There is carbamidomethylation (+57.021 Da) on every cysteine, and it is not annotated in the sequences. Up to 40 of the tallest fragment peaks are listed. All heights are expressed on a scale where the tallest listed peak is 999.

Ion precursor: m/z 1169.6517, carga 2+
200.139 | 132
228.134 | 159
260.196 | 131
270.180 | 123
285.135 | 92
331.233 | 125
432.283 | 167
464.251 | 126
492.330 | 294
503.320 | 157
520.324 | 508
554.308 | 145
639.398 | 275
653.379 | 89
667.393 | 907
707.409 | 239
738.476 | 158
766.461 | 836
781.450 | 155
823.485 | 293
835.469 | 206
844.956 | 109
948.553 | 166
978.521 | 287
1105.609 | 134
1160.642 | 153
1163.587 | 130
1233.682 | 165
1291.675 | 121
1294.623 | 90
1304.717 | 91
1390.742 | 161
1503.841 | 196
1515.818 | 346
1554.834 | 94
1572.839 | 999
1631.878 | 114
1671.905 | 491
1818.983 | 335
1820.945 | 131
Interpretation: VLGLHFVGPNAGEVIQGFATAIK (prob. 99%)
Formula: C109H172N28O29
Theoretical neutral mass: 2337.2845 Da
Precursor mass error: +1.9 ppm
Backbone bonds with an ion: 17 of 22
Order not shown by the fragments: V1-G3, P9-N10, G12-E13, I22-K23
Peak assignments: {"y2": 260.196, "b3": 270.180, "int. HF": 285.135, "y3": 331.233, "y4": 432.283, "a5": 492.330, "y5": 503.320, "b5": 520.324, "a6": 639.398, "b6": 667.393, "y7": 707.409, "b7": 766.461, "b8": 823.485, "y8": 835.469, "b17 2+": 844.956, "y9": 948.553, "y19 2+": 978.521, "b11": 1105.609, "p-H2O 2+": 1160.642, "y12": 1233.682, "b13": 1291.675, "y13": 1304.717, "b14": 1390.742, "b15": 1503.841, "y15": 1515.818, "y16-H2O": 1554.834, "y16": 1572.839, "b16": 1631.878, "y17": 1671.905, "y18": 1818.983}

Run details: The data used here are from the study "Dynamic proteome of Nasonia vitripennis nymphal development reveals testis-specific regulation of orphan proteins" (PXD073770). Derived from Nasonia vitripennis. Proteolysis was carried out with trypsin. MS/MS acquired on Q Exactive HF.